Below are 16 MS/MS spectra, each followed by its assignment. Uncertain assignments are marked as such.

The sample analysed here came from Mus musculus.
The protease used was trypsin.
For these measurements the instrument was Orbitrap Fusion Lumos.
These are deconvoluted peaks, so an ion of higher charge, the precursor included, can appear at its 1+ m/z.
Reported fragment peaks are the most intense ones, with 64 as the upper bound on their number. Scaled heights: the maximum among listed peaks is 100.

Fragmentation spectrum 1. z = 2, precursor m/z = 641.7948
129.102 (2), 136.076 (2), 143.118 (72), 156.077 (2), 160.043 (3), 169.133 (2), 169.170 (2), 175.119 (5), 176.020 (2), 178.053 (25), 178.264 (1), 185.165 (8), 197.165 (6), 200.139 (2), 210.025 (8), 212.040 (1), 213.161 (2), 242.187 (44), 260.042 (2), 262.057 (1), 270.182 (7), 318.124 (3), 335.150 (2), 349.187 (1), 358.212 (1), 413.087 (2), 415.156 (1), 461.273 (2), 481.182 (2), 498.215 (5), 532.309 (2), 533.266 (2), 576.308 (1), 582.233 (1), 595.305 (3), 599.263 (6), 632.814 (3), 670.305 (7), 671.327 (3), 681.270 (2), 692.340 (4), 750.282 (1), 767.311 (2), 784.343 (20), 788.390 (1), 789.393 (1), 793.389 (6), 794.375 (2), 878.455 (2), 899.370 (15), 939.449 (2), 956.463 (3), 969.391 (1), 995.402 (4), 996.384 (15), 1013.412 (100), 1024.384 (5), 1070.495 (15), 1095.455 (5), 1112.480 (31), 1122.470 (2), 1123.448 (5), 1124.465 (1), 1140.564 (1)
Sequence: (+57.02)-IVNDNATYC(+57.02)R
Probability: 85%
Protein match: Nucleolar protein 56 (Nop56, Q9D6Z1)
Residues: 203-212
Protein's organism: Mus musculus
Identified fragments:
175.119,y1
335.150,y2
498.215,y3
599.263,y4
670.305,y5
784.343,y6
899.370,y7
1013.412,y8
1112.480,y9
270.182,b2
318.124,y2-NH3
481.182,y3-NH3
582.233,y4-NH3
767.311,y6-NH3
995.402,y8-H2O
996.384,y8-NH3
1095.455,y9-NH3
143.118,a1
242.187,a2
415.156,NDNA internal
136.076,imm(Y)

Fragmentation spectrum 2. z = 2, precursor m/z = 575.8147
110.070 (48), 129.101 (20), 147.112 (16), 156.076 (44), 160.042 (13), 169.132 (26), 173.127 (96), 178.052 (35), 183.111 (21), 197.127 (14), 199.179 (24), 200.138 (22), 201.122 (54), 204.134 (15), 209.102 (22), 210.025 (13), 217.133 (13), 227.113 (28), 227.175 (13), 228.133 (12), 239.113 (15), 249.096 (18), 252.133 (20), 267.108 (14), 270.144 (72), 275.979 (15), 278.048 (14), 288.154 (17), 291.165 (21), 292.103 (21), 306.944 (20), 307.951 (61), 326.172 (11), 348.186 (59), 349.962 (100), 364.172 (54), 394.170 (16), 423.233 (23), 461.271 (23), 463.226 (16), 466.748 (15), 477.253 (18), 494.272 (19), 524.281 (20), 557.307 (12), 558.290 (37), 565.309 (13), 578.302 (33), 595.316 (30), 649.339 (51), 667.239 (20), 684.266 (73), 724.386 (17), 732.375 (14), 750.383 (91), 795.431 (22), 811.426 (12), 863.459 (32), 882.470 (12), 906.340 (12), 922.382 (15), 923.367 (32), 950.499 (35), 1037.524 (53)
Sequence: ISSLTATLHAH
Probability: 99%
Protein match: Nucleolar protein 12 (Nol12, Q8BG17)
Residues: 163-173
Protein's organism: Mus musculus
Cleavage: one end was not made by the enzyme
Identified fragments:
156.076,y1
227.113,y2
364.172,y3
477.253,y4
578.302,y5
649.339,y6
750.383,y7
863.459,y8
950.499,y9
1037.524,y10
201.122,b2
288.154,b3
209.102,y2-H2O
732.375,y7-H2O
423.233,y8-H2O 2+
466.748,y9-H2O 2+
183.111,b2-H2O
270.144,b3-H2O
173.127,a2
110.070,imm(H)

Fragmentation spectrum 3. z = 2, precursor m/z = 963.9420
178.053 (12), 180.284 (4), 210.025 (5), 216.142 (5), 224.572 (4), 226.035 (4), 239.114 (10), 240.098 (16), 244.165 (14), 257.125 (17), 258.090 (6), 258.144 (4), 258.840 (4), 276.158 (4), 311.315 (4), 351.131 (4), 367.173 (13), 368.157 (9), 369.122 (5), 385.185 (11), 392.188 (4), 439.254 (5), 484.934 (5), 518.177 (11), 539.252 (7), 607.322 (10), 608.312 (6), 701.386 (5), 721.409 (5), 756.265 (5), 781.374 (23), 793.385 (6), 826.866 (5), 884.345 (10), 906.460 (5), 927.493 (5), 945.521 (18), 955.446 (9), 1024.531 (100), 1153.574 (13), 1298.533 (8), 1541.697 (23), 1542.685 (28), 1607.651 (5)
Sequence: QQQPC(+57.02)MEPPESQLEPK at M+1
Probability: 90%
Identified fragments:
244.165,y2
701.386,y6
1024.531,y9
1153.574,y10
1541.697,y13
257.125,b2
385.185,b3
826.866,y14-NH3 2+
239.114,b2-H2O
240.098,b2-NH3
367.173,b3-H2O
368.157,b3-NH3
884.345,b7-H2O
258.090,PC(+57.02) internal
518.177,PC(+57.02)ME internal

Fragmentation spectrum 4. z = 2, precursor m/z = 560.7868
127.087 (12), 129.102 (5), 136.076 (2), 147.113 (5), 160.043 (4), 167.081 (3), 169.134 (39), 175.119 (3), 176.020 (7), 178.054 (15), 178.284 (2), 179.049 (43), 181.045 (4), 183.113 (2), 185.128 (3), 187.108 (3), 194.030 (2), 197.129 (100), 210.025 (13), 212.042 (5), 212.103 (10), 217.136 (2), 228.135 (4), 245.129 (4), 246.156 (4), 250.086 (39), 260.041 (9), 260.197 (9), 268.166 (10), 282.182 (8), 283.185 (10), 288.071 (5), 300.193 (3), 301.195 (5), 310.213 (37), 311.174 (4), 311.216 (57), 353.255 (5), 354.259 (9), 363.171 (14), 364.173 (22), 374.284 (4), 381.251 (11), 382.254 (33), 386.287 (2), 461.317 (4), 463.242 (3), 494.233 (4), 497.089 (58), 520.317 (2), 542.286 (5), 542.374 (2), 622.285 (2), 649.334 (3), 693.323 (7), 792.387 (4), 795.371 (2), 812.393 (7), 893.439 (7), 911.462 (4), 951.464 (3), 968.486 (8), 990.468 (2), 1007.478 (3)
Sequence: INTVAQSMEK
Probability: 90%
Protein match: HEAT repeat-containing protein 1 (Heatr1, G3X9B1)
Residues: 1557-1566
Protein's organism: Mus musculus
Cleavage: one end was not made by the enzyme
Identified fragments:
147.113,y1
494.233,y4
622.285,y5
693.323,y6
792.387,y7
893.439,y8
1007.478,y9
228.135,b2
129.102,y1-H2O
990.468,y9-NH3
311.174,b3-H2O

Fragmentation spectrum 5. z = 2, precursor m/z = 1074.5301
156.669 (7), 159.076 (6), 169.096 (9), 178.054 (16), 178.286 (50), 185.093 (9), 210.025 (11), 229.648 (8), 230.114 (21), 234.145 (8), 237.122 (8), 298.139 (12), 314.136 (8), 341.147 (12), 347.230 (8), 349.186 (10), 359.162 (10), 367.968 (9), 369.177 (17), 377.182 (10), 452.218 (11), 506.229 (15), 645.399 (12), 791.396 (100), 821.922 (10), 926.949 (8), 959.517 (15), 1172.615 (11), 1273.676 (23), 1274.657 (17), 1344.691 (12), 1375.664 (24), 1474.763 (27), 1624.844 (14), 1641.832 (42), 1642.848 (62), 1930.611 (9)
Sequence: TGAFEPAEATVN(+0.98)AQDLQGSLK
Probability: 70%
Identified fragments:
347.230,y3
645.399,y6
959.517,y9
1274.657,y12
1474.763,y14
1642.848,y16
821.922,y16 2+
159.076,b2
230.114,b3
377.182,b4
506.229,b5
1624.844,y16-H2O
349.186,a4
298.139,EPA internal
369.177,PAEA internal

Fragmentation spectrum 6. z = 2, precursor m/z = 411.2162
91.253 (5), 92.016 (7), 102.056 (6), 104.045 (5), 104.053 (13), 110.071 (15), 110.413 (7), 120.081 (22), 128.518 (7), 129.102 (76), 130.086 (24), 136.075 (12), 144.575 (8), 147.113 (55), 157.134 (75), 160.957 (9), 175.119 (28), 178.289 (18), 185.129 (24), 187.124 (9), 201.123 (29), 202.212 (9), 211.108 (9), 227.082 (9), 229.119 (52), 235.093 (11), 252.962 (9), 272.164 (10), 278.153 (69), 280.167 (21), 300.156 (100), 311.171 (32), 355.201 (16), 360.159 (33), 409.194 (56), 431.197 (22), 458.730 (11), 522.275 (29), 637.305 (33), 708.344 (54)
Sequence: LADIMMK
Probability: 99%
Protein match: Protein RRP5 homolog (Pdcd11, Q6NS46)
Residues: 485-491
Protein's organism: Mus musculus
Cleavage: one end was not made by the enzyme
Identified fragments:
147.113,y1
278.153,y2
409.194,y3
522.275,y4
637.305,y5
708.344,y6
185.129,b2
300.156,b3
129.102,y1-H2O
130.086,y1-NH3
157.134,a2
272.164,a3
201.123,DI-CO internal
229.119,DI internal
360.159,DIM internal
431.197,ADIM internal
104.053,imm(M)

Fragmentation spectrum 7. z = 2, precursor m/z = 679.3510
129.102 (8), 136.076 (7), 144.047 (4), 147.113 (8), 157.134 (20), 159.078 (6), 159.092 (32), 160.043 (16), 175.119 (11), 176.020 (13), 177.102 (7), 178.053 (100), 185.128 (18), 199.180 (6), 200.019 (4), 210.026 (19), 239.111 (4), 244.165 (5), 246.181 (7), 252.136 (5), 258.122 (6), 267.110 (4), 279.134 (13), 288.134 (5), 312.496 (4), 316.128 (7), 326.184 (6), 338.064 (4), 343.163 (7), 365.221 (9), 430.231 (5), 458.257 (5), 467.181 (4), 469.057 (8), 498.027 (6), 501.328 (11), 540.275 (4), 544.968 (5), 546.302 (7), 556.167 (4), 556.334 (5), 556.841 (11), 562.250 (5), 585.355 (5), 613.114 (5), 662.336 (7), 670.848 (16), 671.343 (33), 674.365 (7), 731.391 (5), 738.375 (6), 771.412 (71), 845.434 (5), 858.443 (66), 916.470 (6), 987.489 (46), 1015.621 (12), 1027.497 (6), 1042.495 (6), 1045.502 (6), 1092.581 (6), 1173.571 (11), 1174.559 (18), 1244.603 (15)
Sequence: ALEQANGE(+57.02)LEVK
Probability: 20%
Next best: ALEQANGELE(+57.02)VK (prob. 20%)
The site of the modification is ambiguous.
Identified fragments for the leading candidate:
147.113,y1
246.181,y2
674.365,y5
731.391,y6
845.434,y7
916.470,y8
1173.571,y10
185.128,b2
129.102,y1-H2O
1027.497,y9-NH3
157.134,a2

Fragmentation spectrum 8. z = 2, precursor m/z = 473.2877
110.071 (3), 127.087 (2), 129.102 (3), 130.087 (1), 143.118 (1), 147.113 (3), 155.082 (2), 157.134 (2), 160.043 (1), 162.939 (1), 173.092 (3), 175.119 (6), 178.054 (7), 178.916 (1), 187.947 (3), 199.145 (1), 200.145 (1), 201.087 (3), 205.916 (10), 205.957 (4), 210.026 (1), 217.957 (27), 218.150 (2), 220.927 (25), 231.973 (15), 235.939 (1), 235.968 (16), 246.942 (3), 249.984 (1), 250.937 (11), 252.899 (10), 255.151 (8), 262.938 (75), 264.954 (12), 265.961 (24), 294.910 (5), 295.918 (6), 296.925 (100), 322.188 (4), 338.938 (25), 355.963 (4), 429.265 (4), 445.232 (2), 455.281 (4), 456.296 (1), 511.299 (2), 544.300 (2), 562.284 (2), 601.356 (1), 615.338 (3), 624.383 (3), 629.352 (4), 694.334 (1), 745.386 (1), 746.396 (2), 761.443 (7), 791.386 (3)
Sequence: ALHLGHVAK
Probability: 80%
Identified fragments:
147.113,y1
218.150,y2
511.299,y5
624.383,y6
761.443,y7
322.188,b3
629.352,b6
129.102,y1-H2O
130.087,y1-NH3
157.134,a2
601.356,a6
110.071,imm(H)

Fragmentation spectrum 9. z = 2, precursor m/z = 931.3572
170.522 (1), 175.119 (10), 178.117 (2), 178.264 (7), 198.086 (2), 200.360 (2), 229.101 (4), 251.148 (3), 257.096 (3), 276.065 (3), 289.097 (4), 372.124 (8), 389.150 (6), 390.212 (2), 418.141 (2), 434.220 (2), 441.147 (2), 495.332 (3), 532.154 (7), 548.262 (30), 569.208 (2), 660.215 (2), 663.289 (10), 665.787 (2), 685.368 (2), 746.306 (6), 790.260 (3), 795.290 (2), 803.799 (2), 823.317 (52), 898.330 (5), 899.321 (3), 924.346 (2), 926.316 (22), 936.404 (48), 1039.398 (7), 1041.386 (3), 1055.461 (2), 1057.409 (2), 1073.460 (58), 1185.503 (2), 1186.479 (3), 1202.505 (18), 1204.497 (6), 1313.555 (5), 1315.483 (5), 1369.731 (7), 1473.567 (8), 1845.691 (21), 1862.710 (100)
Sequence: none found

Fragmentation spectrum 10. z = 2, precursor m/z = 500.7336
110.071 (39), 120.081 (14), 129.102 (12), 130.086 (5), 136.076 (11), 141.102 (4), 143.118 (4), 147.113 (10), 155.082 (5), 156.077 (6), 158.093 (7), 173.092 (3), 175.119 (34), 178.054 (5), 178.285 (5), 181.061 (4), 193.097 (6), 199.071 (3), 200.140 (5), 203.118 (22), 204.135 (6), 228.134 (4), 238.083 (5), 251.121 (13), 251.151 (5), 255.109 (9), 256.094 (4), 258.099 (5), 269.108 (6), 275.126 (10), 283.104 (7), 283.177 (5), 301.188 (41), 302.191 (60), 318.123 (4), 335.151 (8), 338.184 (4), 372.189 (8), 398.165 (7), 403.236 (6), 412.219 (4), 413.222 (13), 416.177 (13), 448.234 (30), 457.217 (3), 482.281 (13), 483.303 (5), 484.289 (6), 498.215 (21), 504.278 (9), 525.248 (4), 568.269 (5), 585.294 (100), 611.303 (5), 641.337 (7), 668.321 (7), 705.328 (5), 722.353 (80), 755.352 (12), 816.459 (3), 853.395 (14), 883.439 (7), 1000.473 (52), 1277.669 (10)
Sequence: FMHHLC(+57.02)R
Probability: 99%
Protein match: Myb-binding protein 1A (Mybbp1a, Q7TPV4)
Residues: 879-885
Protein's organism: Mus musculus
Cleavage: one end was not made by the enzyme
Identified fragments:
175.119,y1
335.151,y2
448.234,y3
585.294,y4
722.353,y5
853.395,y6
416.177,b3
158.093,y1-NH3
318.123,y2-NH3
568.269,y4-NH3
705.328,y5-NH3
398.165,b3-H2O
251.121,a2
251.151,HL internal
269.108,MH internal
275.126,HH internal
110.071,imm(H)
120.081,imm(F)

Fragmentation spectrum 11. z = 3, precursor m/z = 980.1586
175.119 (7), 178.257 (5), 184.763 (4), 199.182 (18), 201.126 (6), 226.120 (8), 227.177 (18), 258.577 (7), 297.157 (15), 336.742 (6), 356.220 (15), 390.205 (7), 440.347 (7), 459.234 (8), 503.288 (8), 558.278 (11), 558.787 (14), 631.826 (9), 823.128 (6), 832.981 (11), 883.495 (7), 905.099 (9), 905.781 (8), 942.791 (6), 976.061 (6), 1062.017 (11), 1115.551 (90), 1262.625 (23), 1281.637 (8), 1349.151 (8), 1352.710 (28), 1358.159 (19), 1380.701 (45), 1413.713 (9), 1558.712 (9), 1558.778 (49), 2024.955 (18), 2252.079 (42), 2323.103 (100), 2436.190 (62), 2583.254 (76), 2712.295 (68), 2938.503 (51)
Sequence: ILEFLAEVNETVPQAFPTHYEEALR, carrying a sodium ion in place of a proton (+21.982 Da) at an undetermined site
Probability: 90%
Protein match: Melanoma-associated antigen B4 (Mageb4, A2A9R3)
Residues: 288-312
Protein's organism: Mus musculus
Identified fragments:
175.119,y1
459.234,y7 2+
1115.551,y9
558.278,y9 2+
1262.625,y10
1558.778,y13
1062.017,y18 2+
2252.079,y19
2323.103,y20
2436.190,y21
2583.254,y22
2712.295,y23
227.177,b2
356.220,b3
503.288,b4
1281.637,b11
1380.701,b12
199.182,a2
1352.710,a12
226.120,PQ internal
297.157,PQA internal
390.205,LEF internal

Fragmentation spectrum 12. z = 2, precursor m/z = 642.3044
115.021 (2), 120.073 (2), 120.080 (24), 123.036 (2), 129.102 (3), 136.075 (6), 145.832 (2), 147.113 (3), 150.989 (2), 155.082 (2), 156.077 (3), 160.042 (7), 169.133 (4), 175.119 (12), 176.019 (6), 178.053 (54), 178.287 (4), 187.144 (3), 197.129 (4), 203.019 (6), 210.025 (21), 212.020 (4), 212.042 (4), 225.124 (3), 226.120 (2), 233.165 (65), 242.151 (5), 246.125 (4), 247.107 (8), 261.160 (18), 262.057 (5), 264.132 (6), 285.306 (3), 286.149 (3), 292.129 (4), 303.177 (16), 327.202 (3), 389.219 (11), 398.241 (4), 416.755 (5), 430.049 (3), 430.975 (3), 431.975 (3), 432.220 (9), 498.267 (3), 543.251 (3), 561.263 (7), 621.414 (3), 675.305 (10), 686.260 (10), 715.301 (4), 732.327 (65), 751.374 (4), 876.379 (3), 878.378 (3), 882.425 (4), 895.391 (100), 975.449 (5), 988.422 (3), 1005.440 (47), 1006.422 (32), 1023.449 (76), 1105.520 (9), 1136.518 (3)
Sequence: FIQYGNEEQR
Probability: 99%
Protein match: Pumilio homolog 3 (Pum3, Q8BKS9)
Residues: 185-194
Protein's organism: Mus musculus
Cleavage: one end was not made by the enzyme
Identified fragments:
175.119,y1
303.177,y2
432.220,y3
561.263,y4
675.305,y5
732.327,y6
895.391,y7
1023.449,y8
261.160,b2
389.219,b3
286.149,y2-NH3
543.251,y4-H2O
715.301,y6-NH3
1005.440,y8-H2O
1006.422,y8-NH3
233.165,a2
242.151,IQ internal
264.132,QY-CO internal
292.129,QY internal
120.080,imm(F)
136.075,imm(Y)

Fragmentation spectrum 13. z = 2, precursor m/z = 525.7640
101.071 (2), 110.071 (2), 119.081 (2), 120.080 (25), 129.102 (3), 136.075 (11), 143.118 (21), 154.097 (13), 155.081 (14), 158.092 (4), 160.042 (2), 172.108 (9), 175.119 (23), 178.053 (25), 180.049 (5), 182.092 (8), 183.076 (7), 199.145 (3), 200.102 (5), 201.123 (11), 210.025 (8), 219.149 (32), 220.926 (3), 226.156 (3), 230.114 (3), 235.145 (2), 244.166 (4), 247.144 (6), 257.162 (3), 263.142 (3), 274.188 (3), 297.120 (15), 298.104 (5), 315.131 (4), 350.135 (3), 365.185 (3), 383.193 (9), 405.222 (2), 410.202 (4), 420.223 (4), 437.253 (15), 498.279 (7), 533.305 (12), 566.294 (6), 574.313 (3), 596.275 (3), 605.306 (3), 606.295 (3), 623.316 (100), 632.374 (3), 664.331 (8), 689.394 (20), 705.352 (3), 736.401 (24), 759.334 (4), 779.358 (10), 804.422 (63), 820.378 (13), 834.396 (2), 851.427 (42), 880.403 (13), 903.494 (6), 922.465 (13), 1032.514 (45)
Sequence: QADIGEYVR
Probability: 99%
Protein match: 60S ribosome subunit biogenesis protein NIP7 homolog (Nip7, Q9CXK8)
Residues: 166-174
Protein's organism: Mus musculus
Cleavage: one end was not made by the enzyme
Identified fragments:
175.119,y1
274.188,y2
437.253,y3
566.294,y4
623.316,y5
736.401,y6
851.427,y7
922.465,y8
200.102,b2
315.131,b3
158.092,y1-NH3
257.162,y2-NH3
420.223,y3-NH3
605.306,y5-H2O
606.295,y5-NH3
834.396,y7-NH3
182.092,b2-H2O
183.076,b2-NH3
297.120,b3-H2O
298.104,b3-NH3
410.202,b4-H2O
596.275,b6-H2O
759.334,b7-H2O
101.071,a1
172.108,a2
235.145,YV-CO internal
263.142,YV internal
350.135,GEY internal
136.075,imm(Y)

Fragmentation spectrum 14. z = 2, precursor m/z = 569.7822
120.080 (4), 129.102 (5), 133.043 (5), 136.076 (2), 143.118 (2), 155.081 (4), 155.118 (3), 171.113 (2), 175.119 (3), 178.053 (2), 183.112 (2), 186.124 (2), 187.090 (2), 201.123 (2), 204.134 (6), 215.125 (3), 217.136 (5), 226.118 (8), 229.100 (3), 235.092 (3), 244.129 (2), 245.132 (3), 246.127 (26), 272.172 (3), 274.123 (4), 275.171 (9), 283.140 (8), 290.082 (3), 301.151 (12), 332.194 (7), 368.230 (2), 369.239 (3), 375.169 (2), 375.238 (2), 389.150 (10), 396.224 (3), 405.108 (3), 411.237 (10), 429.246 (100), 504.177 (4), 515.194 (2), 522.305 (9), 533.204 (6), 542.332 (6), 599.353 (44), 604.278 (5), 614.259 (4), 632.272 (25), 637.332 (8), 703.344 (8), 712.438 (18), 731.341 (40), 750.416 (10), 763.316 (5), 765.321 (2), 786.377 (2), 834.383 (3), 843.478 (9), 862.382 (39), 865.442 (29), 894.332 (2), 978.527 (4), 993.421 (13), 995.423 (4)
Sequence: C(+57.02)LDLDFVTR
Probability: 99%
Protein match: Myb-binding protein 1A (Mybbp1a, Q7TPV4)
Residues: 963-971
Protein's organism: Mus musculus
Cleavage: one end was not made by the enzyme
Identified fragments:
175.119,y1
375.238,y3
522.305,y4
637.332,y5
750.416,y6
865.442,y7
978.527,y8
274.123,b2
389.150,b3
133.043,a1
246.127,a2
120.080,imm(F)

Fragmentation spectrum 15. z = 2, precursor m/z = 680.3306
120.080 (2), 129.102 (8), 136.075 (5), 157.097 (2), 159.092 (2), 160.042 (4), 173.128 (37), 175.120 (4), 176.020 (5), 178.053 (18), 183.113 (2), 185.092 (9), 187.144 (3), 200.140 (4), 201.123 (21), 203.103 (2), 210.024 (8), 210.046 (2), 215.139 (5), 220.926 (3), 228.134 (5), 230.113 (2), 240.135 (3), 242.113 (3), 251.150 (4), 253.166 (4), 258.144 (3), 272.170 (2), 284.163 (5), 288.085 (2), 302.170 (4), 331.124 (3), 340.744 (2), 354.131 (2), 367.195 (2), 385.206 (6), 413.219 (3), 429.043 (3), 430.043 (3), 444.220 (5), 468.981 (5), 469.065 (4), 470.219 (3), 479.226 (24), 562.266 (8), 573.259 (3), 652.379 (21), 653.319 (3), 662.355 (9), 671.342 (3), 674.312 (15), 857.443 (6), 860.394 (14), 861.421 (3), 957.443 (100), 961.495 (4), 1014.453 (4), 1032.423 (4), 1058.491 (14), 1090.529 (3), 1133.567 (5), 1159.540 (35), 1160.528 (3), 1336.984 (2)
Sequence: TVTTPWTED(+57.02)PR
Probability: 70%
Identified fragments:
175.120,y1
272.170,y2
444.220,y3
573.259,y4
674.312,y5
860.394,y6
957.443,y7
479.226,y7 2+
1058.491,y8
1159.540,y9
201.123,b2
302.170,b3
470.219,y7-H2O 2+
183.113,b2-H2O
284.163,b3-H2O
385.206,b4-H2O
173.128,a2
185.092,TT-H2O internal
203.103,TT internal
159.092,imm(W)

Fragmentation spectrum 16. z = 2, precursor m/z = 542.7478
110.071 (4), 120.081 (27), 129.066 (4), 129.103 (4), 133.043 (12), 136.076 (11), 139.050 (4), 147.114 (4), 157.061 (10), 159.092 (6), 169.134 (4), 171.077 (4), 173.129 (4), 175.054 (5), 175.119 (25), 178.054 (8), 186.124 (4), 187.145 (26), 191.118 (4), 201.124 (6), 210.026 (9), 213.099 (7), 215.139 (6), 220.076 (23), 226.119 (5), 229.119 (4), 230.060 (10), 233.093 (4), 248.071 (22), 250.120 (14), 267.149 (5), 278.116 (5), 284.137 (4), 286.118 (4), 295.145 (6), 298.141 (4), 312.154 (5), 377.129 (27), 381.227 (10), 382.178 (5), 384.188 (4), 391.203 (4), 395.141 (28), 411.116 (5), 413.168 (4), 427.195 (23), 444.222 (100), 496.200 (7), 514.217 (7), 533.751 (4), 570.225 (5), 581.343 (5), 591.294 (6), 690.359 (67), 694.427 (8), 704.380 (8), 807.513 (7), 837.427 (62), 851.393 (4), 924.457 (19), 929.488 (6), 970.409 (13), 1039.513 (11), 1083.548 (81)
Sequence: C(+57.02)SFFVPGDR
Probability: 99%
Protein match: WD repeat-containing protein 3 (Wdr3, Q8BHB4)
Residues: 458-466
Protein's organism: Mus musculus
Cleavage: one end was not made by the enzyme
Identified fragments:
175.119,y1
444.222,y4
690.359,y6
837.427,y7
924.457,y8
248.071,b2
395.141,b3
427.195,y4-NH3
230.060,b2-H2O
377.129,b3-H2O
133.043,a1
220.076,a2
267.149,FF-CO internal
295.145,FF internal
382.178,SFF internal
120.081,imm(F)